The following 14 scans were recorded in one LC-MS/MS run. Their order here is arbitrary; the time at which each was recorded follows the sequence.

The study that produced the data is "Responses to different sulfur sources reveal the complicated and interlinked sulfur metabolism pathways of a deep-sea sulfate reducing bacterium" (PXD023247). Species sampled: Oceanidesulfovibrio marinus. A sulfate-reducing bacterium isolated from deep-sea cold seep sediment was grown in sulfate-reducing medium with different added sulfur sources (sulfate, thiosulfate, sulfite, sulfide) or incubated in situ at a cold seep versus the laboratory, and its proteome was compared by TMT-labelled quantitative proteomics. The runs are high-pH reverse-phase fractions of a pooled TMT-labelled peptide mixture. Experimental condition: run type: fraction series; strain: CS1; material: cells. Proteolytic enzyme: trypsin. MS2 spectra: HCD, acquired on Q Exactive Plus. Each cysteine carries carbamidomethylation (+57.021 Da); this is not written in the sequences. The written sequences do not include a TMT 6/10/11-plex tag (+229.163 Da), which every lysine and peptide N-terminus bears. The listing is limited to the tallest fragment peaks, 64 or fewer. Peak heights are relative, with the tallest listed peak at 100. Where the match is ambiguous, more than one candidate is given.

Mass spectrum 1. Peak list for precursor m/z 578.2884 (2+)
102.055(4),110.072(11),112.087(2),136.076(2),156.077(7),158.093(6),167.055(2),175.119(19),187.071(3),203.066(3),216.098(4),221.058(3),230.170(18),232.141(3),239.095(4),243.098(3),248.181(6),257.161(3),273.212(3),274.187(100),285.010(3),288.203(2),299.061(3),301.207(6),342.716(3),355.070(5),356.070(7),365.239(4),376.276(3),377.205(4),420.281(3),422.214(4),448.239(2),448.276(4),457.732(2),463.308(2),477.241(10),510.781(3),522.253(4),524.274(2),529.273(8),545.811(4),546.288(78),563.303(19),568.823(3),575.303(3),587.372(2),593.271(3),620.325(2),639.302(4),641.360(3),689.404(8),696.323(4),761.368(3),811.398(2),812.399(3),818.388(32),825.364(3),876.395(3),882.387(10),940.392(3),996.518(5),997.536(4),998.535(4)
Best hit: AFDGM[Oxidation]DVR 99%
Peaks accounted for: y2+ at 274.187 | parent-CH4SO++ at 546.288 | b6-CH4SO+ at 818.388 | b3+ at 563.303 | y1+ at 175.119 | intact tag at 230.170 | b6+ at 882.387 | y5-CH4SO+ at 529.273 | b1+ at 301.207 | y1-NH3+ at 158.093 | b2+ at 448.276 | y5+ at 593.271 | y2-NH3+ at 257.161 | a1+ at 273.212 | a2+ at 420.281 | imm R-NH3 at 112.087 | b4+ at 620.325
Eluted at 17.8 min

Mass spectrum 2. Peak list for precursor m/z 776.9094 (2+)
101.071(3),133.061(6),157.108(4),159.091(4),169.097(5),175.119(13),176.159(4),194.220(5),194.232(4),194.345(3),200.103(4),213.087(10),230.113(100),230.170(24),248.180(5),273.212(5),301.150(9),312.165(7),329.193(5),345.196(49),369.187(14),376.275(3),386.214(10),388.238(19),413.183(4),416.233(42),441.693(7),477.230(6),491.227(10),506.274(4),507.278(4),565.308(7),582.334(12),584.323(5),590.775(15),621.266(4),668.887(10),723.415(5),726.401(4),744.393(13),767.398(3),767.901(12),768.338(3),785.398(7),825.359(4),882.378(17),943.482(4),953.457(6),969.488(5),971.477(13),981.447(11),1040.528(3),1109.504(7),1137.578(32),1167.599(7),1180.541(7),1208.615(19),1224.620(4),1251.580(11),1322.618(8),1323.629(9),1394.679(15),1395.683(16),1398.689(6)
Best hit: DAPAGGSWPVGPGR 99%
Peaks accounted for: b1+ at 345.196 | b2+ at 416.233 | y12+ at 1137.578 | intact tag at 230.170 | y13+ at 1208.615 | a2+ at 388.238 | y4-NH3+ at 369.187 | y1+ at 175.119 | b8+ at 971.477 | parent-H2O++ at 767.901 | y6+ at 582.334 | y4+ at 386.214 | y3-NH3+ at 312.165 | y6-NH3+ at 565.308 | b7+ at 785.398 | b10+ at 1167.599 | b8-H2O+ at 953.457 | int(AP) at 169.097 | y10+ at 969.488 | y3+ at 329.193 | b4+ at 584.323 | a8+ at 943.482 | imm W at 159.091 | b11+ at 1224.620 | y1-H2O+ at 157.108 | y11+ at 1040.528
Eluted at 28.5 min

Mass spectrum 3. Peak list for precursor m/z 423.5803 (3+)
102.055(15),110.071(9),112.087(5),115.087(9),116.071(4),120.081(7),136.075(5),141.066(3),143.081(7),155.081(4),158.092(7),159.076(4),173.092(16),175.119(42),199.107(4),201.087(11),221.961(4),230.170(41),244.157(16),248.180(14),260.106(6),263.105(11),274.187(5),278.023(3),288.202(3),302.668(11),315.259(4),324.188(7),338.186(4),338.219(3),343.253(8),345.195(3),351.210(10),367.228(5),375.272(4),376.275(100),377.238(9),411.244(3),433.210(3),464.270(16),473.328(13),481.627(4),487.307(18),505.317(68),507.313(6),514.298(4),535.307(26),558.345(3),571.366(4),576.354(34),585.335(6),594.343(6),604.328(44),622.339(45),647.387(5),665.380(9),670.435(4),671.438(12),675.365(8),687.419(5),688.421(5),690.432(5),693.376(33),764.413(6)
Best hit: FSASAAEK 99%
Peaks accounted for: y1+ at 376.275 | y2+ at 505.317 | b4+ at 622.339 | b4-H2O+ at 604.328 | intact tag at 230.170 | y3+ at 576.354 | b5+ at 693.376 | b3+ at 535.307 | y2-H2O+ at 487.307 | y2-H2O++ at 244.157 | b2+ at 464.270 | int(AE-CO) at 173.092 | imm E at 102.055 | int(AE) at 201.087 | a5+ at 665.380 | int(AA-CO) at 115.087 | b1+ at 377.238 | b5-H2O+ at 675.365 | imm F at 120.081 | int(AA) at 143.081 | b6+ at 764.413 | a3+ at 507.313 | a4+ at 594.343 | y4+ at 647.387 | int(SA) at 159.076 | y3-H2O+ at 558.345 | int(SA-H2O) at 141.066
Eluted at 23.0 min

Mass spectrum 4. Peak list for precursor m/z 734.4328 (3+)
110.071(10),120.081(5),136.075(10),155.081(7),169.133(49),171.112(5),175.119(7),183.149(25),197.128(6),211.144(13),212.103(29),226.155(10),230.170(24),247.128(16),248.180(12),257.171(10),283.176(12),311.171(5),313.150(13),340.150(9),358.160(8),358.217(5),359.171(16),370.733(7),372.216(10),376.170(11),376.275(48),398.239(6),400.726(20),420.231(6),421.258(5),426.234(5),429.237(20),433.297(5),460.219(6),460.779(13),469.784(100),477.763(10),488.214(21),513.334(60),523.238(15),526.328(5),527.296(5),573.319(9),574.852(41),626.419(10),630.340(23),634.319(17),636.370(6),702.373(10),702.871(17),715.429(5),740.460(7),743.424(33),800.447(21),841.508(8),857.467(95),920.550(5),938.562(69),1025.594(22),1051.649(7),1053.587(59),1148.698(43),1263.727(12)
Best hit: NTGAGIGGPVPLPTNIHK 99%
Peaks accounted for: y6++ at 469.784 | b8+ at 857.467 | y6+ at 938.562 | y2+ at 513.334 | b10+ at 1053.587 | int(PV-CO) at 169.133 | y1+ at 376.275 | y8+ at 1148.698 | y8++ at 574.852 | b6+ at 743.424 | int(GGP) at 212.103 | int(PL-CO) at 183.149 | intact tag at 230.170 | b5+ at 630.340 | a10+ at 1025.594 | b7+ at 800.447 | y6-H2O++ at 460.779 | int(PTN) at 313.150 | int(PL) at 211.144 | b12+ at 1263.727 | imm H at 110.071 | y3+ at 626.419 | y2++ at 257.171 | b4+ at 573.319 | y5+ at 841.508 | y7+ at 1051.649 | y4++ at 370.733 | y4+ at 740.460 | int(GP) at 155.081 | int(PV) at 197.128 | int(PLPTNI) at 636.370 | y7++ at 526.328 | a6+ at 715.429 | int(GGPV) at 311.171 | y5++ at 421.258 | int(GI) at 171.112 | y6-H2O+ at 920.550 | int(LPTN) at 426.234
Eluted at 38.2 min

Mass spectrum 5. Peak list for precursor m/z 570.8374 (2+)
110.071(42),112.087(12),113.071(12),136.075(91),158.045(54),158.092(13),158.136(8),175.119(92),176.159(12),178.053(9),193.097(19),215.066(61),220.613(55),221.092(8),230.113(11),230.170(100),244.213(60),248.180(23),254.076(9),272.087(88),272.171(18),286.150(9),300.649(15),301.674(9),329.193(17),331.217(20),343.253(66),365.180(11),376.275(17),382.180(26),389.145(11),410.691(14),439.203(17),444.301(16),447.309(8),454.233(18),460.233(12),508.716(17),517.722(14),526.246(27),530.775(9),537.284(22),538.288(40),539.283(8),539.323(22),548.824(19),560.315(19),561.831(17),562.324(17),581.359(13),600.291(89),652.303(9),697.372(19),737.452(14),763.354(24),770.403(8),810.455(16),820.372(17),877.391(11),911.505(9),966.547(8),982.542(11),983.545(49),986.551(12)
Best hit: TLHGVTQR 98%
Peaks accounted for: intact tag at 230.170 | y1+ at 175.119 | imm H at 110.071 | b1+ at 331.217 | y6+ at 697.372 | y5+ at 560.315 | parent-H2O++ at 561.831 | parent-NH3++ at 562.324 | b2+ at 444.301 | y7+ at 810.455 | b5+ at 737.452 | b3+ at 581.359 | y1-NH3+ at 158.092 | imm R-NH3 at 112.087 | y2-NH3+ at 286.150 | b7+ at 966.547
Eluted at 10.2 min

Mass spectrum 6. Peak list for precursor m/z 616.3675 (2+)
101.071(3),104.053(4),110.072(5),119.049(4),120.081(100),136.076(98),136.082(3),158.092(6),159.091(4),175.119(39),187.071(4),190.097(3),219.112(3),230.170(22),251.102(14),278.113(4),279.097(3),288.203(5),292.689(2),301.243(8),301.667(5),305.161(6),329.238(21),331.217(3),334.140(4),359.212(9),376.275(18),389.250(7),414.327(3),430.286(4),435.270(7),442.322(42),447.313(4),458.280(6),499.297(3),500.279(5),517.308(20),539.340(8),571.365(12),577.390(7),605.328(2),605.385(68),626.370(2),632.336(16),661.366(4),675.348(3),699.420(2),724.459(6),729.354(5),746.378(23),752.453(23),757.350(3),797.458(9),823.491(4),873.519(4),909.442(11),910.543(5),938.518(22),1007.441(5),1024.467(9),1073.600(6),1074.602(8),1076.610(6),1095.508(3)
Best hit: EVLPEIFR 99%
Peaks accounted for: imm F at 120.081 | y1+ at 175.119 | intact tag at 230.170 | b3+ at 571.365 | b5+ at 797.458 | b1+ at 359.212 | y3+ at 435.270 | y1-NH3+ at 158.092 | b2+ at 458.280 | y2-NH3+ at 305.161 | b6+ at 910.543 | y7+ at 873.519 | a2+ at 430.286 | y5+ at 661.366 | a1+ at 331.217
Apparently also in the isolation window: VLYFADYNDQTLR, charge 3, m/z 616.32; its peaks: y2+ at 288.203 | y3+ at 389.250 | b2+ at 442.322 | y4+ at 517.308 | b3+ at 605.385 | y5+ at 632.336 | y6+ at 746.378 | b4+ at 752.453 | b5+ at 823.491 | y7+ at 909.442 | b6+ at 938.518 | y8+ at 1024.467 | y9+ at 1095.508
Eluted at 46.1 min

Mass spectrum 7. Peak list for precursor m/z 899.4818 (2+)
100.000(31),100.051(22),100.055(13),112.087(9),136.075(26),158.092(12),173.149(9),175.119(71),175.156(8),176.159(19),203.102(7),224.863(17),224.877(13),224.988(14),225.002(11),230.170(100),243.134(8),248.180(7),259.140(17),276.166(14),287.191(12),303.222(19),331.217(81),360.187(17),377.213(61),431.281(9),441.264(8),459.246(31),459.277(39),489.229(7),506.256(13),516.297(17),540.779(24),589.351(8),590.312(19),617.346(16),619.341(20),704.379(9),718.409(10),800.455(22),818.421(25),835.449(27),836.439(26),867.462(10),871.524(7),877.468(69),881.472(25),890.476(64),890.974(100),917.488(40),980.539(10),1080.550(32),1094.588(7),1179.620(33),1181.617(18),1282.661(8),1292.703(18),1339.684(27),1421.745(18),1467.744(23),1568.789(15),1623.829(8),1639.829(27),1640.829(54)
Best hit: TQGTSNVYVLETTR 99%
Peaks accounted for: parent-NH3++ at 890.974 | intact tag at 230.170 | b1+ at 331.217 | y1+ at 175.119 | parent-H2O++ at 890.476 | y3+ at 377.213 | b7+ at 917.488 | b2+ at 459.277 | b9+ at 1179.620 | b8+ at 1080.550 | y12+ at 1339.684 | imm Y at 136.075 | b6+ at 818.421 | y7+ at 881.472 | y13+ at 1467.744 | y5+ at 619.341 | a1+ at 303.222 | b11+ at 1421.745 | y10+ at 1181.617 | b10+ at 1292.703 | y3-NH3+ at 360.187 | b3+ at 516.297 | y2-NH3+ at 259.140 | b4+ at 617.346 | y2+ at 276.166 | y4+ at 506.256 | y1-NH3+ at 158.092 | y6+ at 718.409 | y8+ at 980.539 | imm R-NH3 at 112.087 | a2+ at 431.281 | b5+ at 704.379 | int(LE) at 243.134 | b2-H2O+ at 441.264 | b13+ at 1623.829 | y11+ at 1282.661 | a4+ at 589.351 | int(TT) at 203.102 | y9+ at 1094.588 | y4-NH3+ at 489.229
Eluted at 27.8 min

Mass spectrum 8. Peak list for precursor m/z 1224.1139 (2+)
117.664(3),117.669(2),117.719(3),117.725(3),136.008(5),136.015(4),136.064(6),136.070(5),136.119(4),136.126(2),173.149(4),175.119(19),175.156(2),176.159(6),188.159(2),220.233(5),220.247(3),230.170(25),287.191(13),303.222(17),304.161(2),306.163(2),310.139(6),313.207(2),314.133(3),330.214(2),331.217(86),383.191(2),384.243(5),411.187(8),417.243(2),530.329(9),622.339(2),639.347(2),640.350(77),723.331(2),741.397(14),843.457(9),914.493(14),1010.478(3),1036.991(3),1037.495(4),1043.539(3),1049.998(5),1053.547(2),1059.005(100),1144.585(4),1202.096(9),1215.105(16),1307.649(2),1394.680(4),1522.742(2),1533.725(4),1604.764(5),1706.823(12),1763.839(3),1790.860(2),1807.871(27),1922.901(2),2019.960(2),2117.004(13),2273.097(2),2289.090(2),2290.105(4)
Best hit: TPPDTPSGASYTEAPSEILER 99%
Peaks accounted for: y20++ at 1059.005 | b1+ at 331.217 | b4+ at 640.350 | y17+ at 1807.871 | intact tag at 230.170 | y1+ at 175.119 | a1+ at 303.222 | parent-H2O++ at 1215.105 | y8+ at 914.493 | b5+ at 741.397 | y20+ at 2117.004 | y16+ at 1706.823 | y4+ at 530.329 | y7+ at 843.457 | int(PPDT) at 411.187 | int(PPD) at 310.139 | y20-H2O++ at 1049.998 | b14+ at 1604.764 | y12+ at 1394.680 | b13+ at 1533.725 | y10+ at 1144.585 | int(PDT) at 314.133 | y19++ at 1010.478 | y9+ at 1043.539 | y18+ at 1922.901 | b9+ at 1053.547 | b4-H2O+ at 622.339 | y3+ at 417.243 | y19+ at 2019.960 | y11+ at 1307.649 | b20+ at 2273.097 | y14+ at 1522.742 | y2+ at 304.161
Eluted at 36.1 min

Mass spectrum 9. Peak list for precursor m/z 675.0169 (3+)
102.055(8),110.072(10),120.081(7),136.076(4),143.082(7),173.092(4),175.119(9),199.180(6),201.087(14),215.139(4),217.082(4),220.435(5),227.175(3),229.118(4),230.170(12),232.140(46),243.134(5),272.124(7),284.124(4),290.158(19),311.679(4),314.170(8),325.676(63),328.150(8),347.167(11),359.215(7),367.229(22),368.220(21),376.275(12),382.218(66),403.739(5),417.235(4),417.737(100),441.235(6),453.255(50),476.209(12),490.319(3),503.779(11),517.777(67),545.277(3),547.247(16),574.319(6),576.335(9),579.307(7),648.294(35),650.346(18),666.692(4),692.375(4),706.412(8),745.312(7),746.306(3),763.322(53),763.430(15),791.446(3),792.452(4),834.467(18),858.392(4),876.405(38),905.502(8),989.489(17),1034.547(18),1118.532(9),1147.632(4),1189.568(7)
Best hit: HPDALAAELLDTAEDGR 99%
Peaks accounted for: b6++ at 417.737 | b8++ at 517.777 | b5++ at 382.218 | b4++ at 325.676 | y7+ at 763.322 | b7++ at 453.255 | y2+ at 232.140 | y8+ at 876.405 | y6+ at 648.294 | b1+ at 367.229 | b3++ at 290.158 | b4+ at 650.346 | b8+ at 1034.547 | b6+ at 834.467 | y9+ at 989.489 | y5+ at 547.247 | b5+ at 763.430 | int(AE) at 201.087 | intact tag at 230.170 | y4+ at 476.209 | y3+ at 347.167 | imm H at 110.072 | y10+ at 1118.532 | y1+ at 175.119 | b7+ at 905.502 | imm E at 102.055 | int(AEL) at 314.170 | int(AA) at 143.082 | int(AAE) at 272.124 | y11+ at 1189.568 | b3+ at 579.307 | y7-H2O+ at 745.312 | b9++ at 574.319 | int(LL-CO) at 199.180 | int(EL) at 243.134 | int(TA) at 173.092 | b9+ at 1147.632 | int(EL-CO) at 215.139 | int(DT) at 217.082 | int(LD) at 229.118 | y8-H2O+ at 858.392 | int(PDA) at 284.124 | int(LL) at 227.175
Eluted at 43.2 min

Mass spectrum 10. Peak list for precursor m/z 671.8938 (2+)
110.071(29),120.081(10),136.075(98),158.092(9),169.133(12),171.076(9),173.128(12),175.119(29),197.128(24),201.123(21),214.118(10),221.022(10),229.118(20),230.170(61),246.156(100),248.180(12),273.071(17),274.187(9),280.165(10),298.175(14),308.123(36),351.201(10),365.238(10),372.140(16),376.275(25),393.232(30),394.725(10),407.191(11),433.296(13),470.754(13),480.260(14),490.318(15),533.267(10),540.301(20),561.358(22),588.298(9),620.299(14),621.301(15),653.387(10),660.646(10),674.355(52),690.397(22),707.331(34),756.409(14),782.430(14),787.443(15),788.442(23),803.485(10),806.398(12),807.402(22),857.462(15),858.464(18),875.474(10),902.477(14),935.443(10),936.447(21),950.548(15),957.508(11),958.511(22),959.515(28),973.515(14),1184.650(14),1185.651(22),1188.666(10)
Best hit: YFIEAGGK 99%
Peaks accounted for: imm Y at 136.075 | intact tag at 230.170 | b1+ at 393.232 | y1+ at 376.275 | y5+ at 690.397 | y4+ at 561.358 | b2+ at 540.301 | y3+ at 490.318 | y7+ at 950.548 | b4+ at 782.430 | y2+ at 433.296 | imm F at 120.081 | b3+ at 653.387 | y6+ at 803.485 | a1+ at 365.238
Apparently also in the isolation window: SEIDLSTVEVSSTADAR, charge 3, m/z 670.35; its peaks: y1+ at 175.119 | y2+ at 246.156 | y5+ at 533.267 | y6+ at 620.299 | b4+ at 674.355 | y7+ at 707.331 | b5+ at 787.443 | y8+ at 806.398 | y9+ at 935.443
Eluted at 35.2 min

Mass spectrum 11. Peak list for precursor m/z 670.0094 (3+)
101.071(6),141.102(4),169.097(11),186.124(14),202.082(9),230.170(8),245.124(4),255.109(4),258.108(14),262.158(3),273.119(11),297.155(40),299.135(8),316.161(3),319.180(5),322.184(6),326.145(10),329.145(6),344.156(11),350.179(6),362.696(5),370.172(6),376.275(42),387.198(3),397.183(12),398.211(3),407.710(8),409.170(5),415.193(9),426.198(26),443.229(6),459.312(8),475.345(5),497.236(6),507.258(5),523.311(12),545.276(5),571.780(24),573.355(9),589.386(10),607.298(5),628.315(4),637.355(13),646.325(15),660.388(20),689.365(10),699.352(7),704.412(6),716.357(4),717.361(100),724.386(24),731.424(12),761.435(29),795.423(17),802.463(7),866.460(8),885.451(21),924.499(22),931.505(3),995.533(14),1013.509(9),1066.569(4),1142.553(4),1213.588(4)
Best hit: GEETAPAQEAASNM[Oxidation]K 99%
Peaks accounted for: b5+ at 717.361 | y1+ at 376.275 | int(PAQ) at 297.155 | int(PAQE) at 426.198 | y4+ at 724.386 | b7+ at 885.451 | y4-CH4SO+ at 660.388 | y5+ at 795.423 | b4+ at 646.325 | int(QE) at 258.108 | y3+ at 637.355 | y2+ at 523.311 | y5-CH4SO+ at 731.424 | int(AASN) at 344.156 | int(ASN) at 273.119 | int(AP) at 169.097 | a5+ at 689.365 | y3-CH4SO+ at 573.355 | int(SN) at 202.082 | b8+ at 1013.509 | y6+ at 866.460 | intact tag at 230.170 | y2-CH4SO+ at 459.312 | b5-H2O+ at 699.352 | y6-CH4SO+ at 802.463 | int(AQE) at 329.145 | imm Q at 101.071 | int(PAQEA) at 497.236 | y4++ at 362.696 | y3++ at 319.180 | b3+ at 545.276 | int(AP-CO) at 141.102 | b9+ at 1142.553 | b4-H2O+ at 628.315 | b10+ at 1213.588 | int(ASN-H2O) at 255.109 | y5++ at 398.211 | y2++ at 262.158 | y7-CH4SO+ at 931.505
Eluted at 14.9 min

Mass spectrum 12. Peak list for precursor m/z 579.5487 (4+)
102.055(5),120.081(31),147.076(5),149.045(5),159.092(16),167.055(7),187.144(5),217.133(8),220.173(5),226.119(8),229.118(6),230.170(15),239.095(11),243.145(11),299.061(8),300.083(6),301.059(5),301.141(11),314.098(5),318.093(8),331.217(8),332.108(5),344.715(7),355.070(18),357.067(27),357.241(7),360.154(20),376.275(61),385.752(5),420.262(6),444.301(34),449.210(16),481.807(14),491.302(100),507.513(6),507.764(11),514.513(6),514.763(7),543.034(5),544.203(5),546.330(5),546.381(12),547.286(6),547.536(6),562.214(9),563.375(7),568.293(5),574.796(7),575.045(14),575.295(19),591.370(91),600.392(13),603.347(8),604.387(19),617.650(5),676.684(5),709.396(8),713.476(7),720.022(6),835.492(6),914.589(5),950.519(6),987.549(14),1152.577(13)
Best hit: TIFPFDSDVEDDTIDK 99%
Peaks accounted for: y2+ at 491.302 | b3+ at 591.370 | y1+ at 376.275 | b2+ at 444.301 | imm F at 120.081 | int(PFD) at 360.154 | parent-NH3++++ at 575.295 | y3+ at 604.387 | intact tag at 230.170 | parent-H2O++++ at 575.045 | b8+ at 1152.577 | int(PFDSD) at 562.214 | int(DSD) at 318.093 | b1+ at 331.217 | a3+ at 563.375 | int(VE) at 229.118 | b5+ at 835.492 | int(DSD-H2O) at 300.083 | b6+ at 950.519 | int(DDT) at 332.108 | int(DDT-H2O) at 314.098 | imm E at 102.055
Eluted at 51.6 min

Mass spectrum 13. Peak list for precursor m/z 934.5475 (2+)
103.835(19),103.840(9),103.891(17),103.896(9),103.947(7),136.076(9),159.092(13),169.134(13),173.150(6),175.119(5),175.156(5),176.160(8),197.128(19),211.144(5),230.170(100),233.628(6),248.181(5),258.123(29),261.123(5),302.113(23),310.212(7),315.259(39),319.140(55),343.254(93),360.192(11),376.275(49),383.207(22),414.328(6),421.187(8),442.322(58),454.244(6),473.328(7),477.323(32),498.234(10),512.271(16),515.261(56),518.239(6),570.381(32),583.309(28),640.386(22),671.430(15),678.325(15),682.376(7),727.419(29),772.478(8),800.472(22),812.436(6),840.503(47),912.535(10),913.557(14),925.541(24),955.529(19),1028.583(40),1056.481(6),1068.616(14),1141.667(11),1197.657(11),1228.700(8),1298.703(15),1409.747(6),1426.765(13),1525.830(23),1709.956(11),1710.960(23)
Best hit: IVQTELDLSYTK 99%
Peaks accounted for: intact tag at 230.170 | b1+ at 343.254 | b2+ at 442.322 | y1+ at 376.275 | y5+ at 840.503 | b7+ at 1028.583 | a1+ at 315.259 | b3+ at 570.381 | y2+ at 477.323 | y4+ at 727.419 | parent-H2O++ at 925.541 | y11+ at 1525.830 | b5+ at 800.472 | y3+ at 640.386 | y6+ at 955.529 | y9+ at 1298.703 | b4+ at 671.430 | y7+ at 1068.616 | b6+ at 913.557 | y10+ at 1426.765 | b8+ at 1141.667 | y8+ at 1197.657 | imm Y at 136.076 | b9+ at 1228.700 | a5+ at 772.478 | a2+ at 414.328 | y10-NH3+ at 1409.747
Eluted at 44.6 min

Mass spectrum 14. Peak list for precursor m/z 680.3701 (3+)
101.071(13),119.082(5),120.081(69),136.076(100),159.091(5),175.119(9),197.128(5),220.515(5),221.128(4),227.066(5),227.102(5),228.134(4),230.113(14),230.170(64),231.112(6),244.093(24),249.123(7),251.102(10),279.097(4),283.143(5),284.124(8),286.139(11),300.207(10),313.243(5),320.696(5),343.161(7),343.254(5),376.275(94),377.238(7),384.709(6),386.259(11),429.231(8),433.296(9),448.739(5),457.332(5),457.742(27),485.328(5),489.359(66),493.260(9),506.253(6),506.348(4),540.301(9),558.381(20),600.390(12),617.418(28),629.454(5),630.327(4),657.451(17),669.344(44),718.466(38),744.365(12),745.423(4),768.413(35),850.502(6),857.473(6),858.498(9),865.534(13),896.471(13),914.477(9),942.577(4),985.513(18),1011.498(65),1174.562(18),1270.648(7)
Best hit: FYEVQDYFTQLK 99%
Peaks accounted for: imm Y at 136.076 | y1+ at 376.275 | imm F at 120.081 | y2+ at 489.359 | b6+ at 1011.498 | intact tag at 230.170 | b3+ at 669.344 | y4+ at 718.466 | b4+ at 768.413 | y3+ at 617.418 | int(QD) at 244.093 | b7+ at 1174.562 | int(TQ) at 230.113 | y5+ at 865.534 | imm Q at 101.071 | b5+ at 896.471 | y3-NH3+ at 600.390 | int(DY-CO) at 251.102 | b2+ at 540.301 | int(VQD) at 343.161 | b1+ at 377.238 | int(FT) at 249.123 | int(FT-H2O) at 231.112 | int(VQ) at 228.134 | int(FT-CO) at 221.128 | int(DY) at 279.097
Eluted at 53.9 min